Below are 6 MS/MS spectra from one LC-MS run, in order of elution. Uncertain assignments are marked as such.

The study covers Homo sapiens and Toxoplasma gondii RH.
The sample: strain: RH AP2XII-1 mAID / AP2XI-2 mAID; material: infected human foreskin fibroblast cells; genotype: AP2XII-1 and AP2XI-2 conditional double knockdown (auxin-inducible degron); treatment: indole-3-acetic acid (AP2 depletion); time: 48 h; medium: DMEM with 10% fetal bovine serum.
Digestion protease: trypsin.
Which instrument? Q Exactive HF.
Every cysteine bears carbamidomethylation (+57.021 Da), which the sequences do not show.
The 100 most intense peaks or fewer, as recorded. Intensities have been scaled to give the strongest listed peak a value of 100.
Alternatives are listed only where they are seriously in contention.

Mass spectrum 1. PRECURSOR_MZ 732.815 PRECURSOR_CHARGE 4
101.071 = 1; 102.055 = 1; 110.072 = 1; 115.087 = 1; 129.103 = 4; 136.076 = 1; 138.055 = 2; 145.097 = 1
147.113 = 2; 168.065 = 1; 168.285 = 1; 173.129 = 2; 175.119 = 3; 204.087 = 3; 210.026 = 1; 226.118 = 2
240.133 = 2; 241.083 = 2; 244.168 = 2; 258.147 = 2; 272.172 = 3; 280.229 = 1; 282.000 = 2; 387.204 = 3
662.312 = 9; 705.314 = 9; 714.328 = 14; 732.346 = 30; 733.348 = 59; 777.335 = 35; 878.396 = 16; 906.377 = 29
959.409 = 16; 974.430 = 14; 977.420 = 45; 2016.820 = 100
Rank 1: KREEEEEEEGSIM[Oxidation]NGSTAEDEEQTR
Match confidence: 0.60
Other candidates: anything else (prob. 0.40)
Measured neutral mass: 2927.231 Da
Explained peaks: imm(Q) = 101.071 | imm(E) = 102.055 | y1+ = 175.119 | int GSI-H2O = 240.133 | int GSI = 258.147 | y3-NH3+ = 387.204 | y5+ = 662.312 | b12-H2O++ = 714.328 | y6+ = 777.335 | y7+ = 906.377 | y8-H2O+ = 959.409 | y8+ = 977.420

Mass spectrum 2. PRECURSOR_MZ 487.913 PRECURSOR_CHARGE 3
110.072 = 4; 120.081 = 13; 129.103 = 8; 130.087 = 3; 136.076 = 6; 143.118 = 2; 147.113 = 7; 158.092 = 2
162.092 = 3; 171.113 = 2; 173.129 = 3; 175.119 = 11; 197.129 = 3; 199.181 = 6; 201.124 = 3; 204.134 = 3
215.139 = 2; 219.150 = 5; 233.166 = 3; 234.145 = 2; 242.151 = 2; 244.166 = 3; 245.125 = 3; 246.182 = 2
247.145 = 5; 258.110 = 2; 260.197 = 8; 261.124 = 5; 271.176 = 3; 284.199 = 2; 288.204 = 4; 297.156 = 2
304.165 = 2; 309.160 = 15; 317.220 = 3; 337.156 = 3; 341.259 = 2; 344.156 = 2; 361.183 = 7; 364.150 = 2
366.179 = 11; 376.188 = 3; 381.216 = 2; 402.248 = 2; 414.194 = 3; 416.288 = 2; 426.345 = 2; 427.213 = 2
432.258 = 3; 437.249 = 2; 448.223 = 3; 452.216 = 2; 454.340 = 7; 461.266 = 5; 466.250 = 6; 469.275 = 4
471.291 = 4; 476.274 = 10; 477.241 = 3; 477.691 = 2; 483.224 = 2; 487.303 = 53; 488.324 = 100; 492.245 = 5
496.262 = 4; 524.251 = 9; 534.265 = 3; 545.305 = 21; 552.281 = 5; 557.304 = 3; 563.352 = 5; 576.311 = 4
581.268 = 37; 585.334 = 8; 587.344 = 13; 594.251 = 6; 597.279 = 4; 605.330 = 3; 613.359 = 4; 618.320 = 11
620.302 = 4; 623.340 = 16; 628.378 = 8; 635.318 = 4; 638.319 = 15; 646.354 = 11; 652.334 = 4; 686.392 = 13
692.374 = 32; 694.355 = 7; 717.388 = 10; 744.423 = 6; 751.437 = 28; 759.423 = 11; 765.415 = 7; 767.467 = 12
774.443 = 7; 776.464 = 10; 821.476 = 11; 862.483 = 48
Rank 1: DLHVSTGEFTDLK
Match confidence: 0.90
Share of listed intensity explained: 12%
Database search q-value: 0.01
Protein: Centromere/kinetochore protein zw10 homolog (ZW10, O43264)
Organism: Homo sapiens
Measured neutral mass: 1460.717 Da
Residues the ladder does not order: D1-H3, V4-S5, T6-E8, T10-D11
Explained peaks: imm(H) = 110.072 | imm(F) = 120.081 | y1-H2O+ = 129.103 | y1-NH3+ = 130.087 | y1+ = 147.113 | a2+ = 201.124 | y2+ = 260.197 | b3+ = 366.179 | y4+ = 476.274 | b5-H2O+ = 534.265 | b5+ = 552.281 | y5-H2O+ = 605.330 | y5+ = 623.340 | b6-H2O+ = 635.318
Likely interfering peptide: KLVIPSELGYGER (3+, m/z 487.61): y1+ = 175.119 | y2+ = 304.165 | y3+ = 361.183 | b4+ = 454.340 | y4+ = 524.251 | y5+ = 581.268 | y6+ = 694.355 | b7+ = 767.467

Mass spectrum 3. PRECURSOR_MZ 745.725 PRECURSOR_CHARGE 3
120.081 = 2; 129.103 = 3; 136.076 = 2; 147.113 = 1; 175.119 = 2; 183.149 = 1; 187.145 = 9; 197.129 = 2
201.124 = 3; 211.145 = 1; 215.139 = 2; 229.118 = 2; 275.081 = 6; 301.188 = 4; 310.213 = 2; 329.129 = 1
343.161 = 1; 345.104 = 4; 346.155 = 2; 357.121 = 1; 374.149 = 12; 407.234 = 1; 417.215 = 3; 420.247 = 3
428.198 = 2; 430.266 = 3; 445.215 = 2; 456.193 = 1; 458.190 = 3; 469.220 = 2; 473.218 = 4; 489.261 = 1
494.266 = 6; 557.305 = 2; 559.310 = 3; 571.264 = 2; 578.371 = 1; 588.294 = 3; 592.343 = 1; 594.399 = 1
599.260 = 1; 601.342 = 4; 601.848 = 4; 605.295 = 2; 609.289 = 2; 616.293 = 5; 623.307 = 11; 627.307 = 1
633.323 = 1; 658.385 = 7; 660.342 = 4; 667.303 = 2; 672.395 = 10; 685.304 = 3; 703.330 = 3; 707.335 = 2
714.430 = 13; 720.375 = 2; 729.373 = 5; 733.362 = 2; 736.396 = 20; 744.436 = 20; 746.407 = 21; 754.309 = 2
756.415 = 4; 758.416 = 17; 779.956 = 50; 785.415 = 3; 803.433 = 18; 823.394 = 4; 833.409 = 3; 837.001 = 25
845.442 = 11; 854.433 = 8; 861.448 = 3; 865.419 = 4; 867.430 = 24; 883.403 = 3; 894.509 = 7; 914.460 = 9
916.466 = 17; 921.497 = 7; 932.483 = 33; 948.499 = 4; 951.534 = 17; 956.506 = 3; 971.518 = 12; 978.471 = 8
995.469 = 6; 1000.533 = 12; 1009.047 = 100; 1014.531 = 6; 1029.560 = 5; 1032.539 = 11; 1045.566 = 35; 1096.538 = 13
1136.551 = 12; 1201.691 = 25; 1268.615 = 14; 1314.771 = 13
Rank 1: CNVVGKPVITATQMLESM[Oxidation]IK
Match confidence: 0.99
Share of listed intensity explained: 23%
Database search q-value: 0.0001
Protein: Pyruvate kinase (BN1205_077720, A0A0F7UWM4)
Organism: Toxoplasma gondii
Measured neutral mass: 2234.153 Da
Residues the ladder does not order: C1-N2, G5-I9, T10-A11, T12-Q13, M18-I19
Explained peaks: y1-H2O+ = 129.103 | y1+ = 147.113 | b2+ = 275.081 | a3+ = 346.155 | b3-NH3+ = 357.121 | b3+ = 374.149 | y3+ = 407.234 | y4-CH4SO+ = 430.266 | b4-NH3+ = 456.193 | b4+ = 473.218 | y4+ = 494.266 | y5-CH4SO+ = 559.310 | y5-H2O+ = 605.295 | y5+ = 623.307 | y6-CH4SO+ = 672.395 | y6+ = 736.396 | y7-CH4SO+ = 803.433 | y7+ = 867.430 | y8-NH3+ = 978.471 | y19-NH3++ = 1029.560 | y9-CH4SO+ = 1032.539 | y9+ = 1096.538 | y11+ = 1268.615

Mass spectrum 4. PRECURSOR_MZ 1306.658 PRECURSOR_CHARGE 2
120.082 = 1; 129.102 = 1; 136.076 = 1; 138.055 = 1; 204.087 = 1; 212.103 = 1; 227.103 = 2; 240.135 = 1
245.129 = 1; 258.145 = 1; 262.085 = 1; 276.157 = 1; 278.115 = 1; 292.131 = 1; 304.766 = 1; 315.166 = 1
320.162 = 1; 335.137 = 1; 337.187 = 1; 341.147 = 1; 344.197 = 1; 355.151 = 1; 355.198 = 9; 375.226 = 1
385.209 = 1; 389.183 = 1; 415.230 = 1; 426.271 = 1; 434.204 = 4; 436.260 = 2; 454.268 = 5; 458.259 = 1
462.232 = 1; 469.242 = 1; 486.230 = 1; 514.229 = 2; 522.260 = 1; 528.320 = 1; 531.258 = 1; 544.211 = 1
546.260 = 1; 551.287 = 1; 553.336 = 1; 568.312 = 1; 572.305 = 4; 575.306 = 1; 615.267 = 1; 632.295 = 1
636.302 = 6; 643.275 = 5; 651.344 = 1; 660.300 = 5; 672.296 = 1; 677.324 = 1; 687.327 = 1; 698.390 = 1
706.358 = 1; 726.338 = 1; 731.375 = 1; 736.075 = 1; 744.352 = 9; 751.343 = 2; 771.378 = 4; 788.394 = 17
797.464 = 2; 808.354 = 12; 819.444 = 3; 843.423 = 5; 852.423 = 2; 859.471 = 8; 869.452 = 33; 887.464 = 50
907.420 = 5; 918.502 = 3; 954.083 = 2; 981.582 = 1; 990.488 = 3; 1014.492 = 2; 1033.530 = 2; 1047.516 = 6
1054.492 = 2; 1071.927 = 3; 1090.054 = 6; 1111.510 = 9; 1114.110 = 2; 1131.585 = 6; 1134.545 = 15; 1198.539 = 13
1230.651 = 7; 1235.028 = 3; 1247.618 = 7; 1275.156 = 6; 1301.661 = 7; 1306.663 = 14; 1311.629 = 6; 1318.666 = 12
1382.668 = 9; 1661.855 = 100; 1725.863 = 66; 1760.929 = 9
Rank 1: VGYNPEKVPFVAISGFVGDNM[Oxidation]VEK
Match confidence: 0.99
Share of listed intensity explained: 87%
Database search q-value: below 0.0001
Protein: Elongation factor 1-alpha (BN1205_013060, A0A0F7US18)
Organism: Toxoplasma gondii
Measured neutral mass: 2611.301 Da
Residues the ladder does not order: V1-Y3, P9-F10, G18-D19, E23-K24
Explained peaks: imm(F) = 120.082 | a2+ = 129.102 | imm(Y) = 136.076 | int NP = 212.103 | int PE = 227.103 | int PF = 245.129 | y2-H2O+ = 258.145 | int NM[Oxidation] = 262.085 | y2+ = 276.157 | int YN = 278.115 | int SGF = 292.131 | b3+ = 320.162 | int GYN = 335.137 | int PEK-H2O = 337.187 | int NPE = 341.147 | int VPF = 344.197 | int PEK = 355.198 | y3+ = 375.226 | b4+ = 434.204 | int PEKV = 454.268 | y4-CH4SO+ = 458.259 | int NPEK = 469.242 | b5-NH3+ = 514.229 | y4+ = 522.260 | int PFVAI = 528.320 | b5+ = 531.258 | y5-CH4SO+ = 572.305 | y5+ = 636.302 | b6-NH3+ = 643.275 | b12++ = 651.344 | b6+ = 660.300 | y6-CH4SO+ = 687.327 | int PEKVPF = 698.390 | y7-CH4SO+ = 744.352 | b7+ = 788.394 | y7+ = 808.354 | y8-CH4SO+ = 843.423 | a8+ = 859.471 | b8-H2O+ = 869.452 | b8+ = 887.464 | y8+ = 907.420 | y9-CH4SO+ = 990.488 | y10-CH4SO+ = 1047.516 | y9+ = 1054.492 | y20++ = 1090.054 | y10+ = 1111.510 | b10+ = 1131.585 | y11-CH4SO+ = 1134.545 | y11+ = 1198.539 | b11+ = 1230.651 | parent++ = 1306.663 | y12+ = 1311.629 | y13-CH4SO+ = 1318.666 | y13+ = 1382.668 | y16-CH4SO+ = 1661.855 | y16+ = 1725.863 | y17-CH4SO+ = 1760.929

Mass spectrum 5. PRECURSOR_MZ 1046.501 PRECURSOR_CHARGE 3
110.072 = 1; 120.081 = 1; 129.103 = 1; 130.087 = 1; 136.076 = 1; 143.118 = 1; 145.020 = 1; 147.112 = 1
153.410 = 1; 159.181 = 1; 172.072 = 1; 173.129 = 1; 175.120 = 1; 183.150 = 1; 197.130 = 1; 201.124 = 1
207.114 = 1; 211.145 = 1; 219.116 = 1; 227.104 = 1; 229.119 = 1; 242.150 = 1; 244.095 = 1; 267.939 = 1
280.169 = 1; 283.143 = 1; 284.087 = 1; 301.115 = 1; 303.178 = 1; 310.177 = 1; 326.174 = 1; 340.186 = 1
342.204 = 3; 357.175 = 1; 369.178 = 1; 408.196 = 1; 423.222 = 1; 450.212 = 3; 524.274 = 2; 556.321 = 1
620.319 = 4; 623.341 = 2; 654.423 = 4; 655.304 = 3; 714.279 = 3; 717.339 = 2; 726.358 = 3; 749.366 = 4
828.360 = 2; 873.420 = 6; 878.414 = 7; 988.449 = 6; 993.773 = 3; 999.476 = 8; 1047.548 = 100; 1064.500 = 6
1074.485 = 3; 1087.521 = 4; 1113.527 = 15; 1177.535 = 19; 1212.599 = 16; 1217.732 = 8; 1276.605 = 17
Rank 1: GNEMAEVLTEFPELTTVVNGQEEGIM[Oxidation]QR
Match confidence: 0.90
Share of listed intensity explained: 40%
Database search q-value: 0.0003
Protein: H(+)-transporting two-sector ATPase (BN1205_077490, B6KAW0)
Organism: Toxoplasma gondii
Measured neutral mass: 3136.481 Da
Residues the ladder does not order: G1-N2, M4-E10, F11-V17, N19-Q21, G24-I25
Explained peaks: imm(F) = 120.081 | b2+ = 172.072 | int TV-CO = 173.129 | y1+ = 175.120 | int TV = 201.124 | int PE = 227.104 | int EV = 229.119 | int NE = 244.095 | b3-NH3+ = 284.087 | b3+ = 301.115 | y2+ = 303.178 | int PEL = 340.186 | int EVL = 342.204 | y3+ = 450.212 | y5-CH4SO+ = 556.321 | y5+ = 620.319 | b7-NH3+ = 714.279 | y6+ = 749.366 | y7+ = 878.414 | y8-H2O+ = 988.449 | b10+ = 1074.485 | y10-CH4SO+ = 1113.527 | y10+ = 1177.535 | y11-CH4SO+ = 1212.599 | y11+ = 1276.605

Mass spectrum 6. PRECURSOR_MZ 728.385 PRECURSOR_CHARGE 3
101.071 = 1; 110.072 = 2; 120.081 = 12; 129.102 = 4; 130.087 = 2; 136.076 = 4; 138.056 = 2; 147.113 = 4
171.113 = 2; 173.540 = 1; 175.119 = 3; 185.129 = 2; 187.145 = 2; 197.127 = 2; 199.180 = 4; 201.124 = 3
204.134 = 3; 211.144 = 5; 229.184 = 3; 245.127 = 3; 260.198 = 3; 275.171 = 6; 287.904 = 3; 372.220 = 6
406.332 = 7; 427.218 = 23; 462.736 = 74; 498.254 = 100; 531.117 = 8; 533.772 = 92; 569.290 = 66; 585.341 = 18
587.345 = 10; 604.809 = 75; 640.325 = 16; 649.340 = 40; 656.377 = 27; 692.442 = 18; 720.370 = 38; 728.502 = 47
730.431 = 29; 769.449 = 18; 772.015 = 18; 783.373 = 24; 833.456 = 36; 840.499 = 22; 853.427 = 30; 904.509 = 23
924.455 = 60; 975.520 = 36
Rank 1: VPGMSPAAAAAAAAAAALAAAAM[Oxidation]AAK
Match confidence: 0.90
Share of listed intensity explained: 33%
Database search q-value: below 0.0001
Protein: C3H1-type domain-containing protein (BN1205_004550, B6KGY9)
Organism: Toxoplasma gondii
Measured neutral mass: 2182.133 Da
Residues the ladder does not order: V1-P2, G3-A7, A20-A25
Explained peaks: y1-H2O+ = 129.102 | y1-NH3+ = 130.087 | y1+ = 147.113 | b2+ = 197.127 | y2-NH3+ = 201.124 | b7+ = 640.325 | y7+ = 649.340 | y8-CH4SO+ = 656.377 | y8+ = 720.370 | y9+ = 833.456 | y10-CH4SO+ = 840.499 | b10+ = 853.427 | y10+ = 904.509 | b11+ = 924.455 | y11+ = 975.520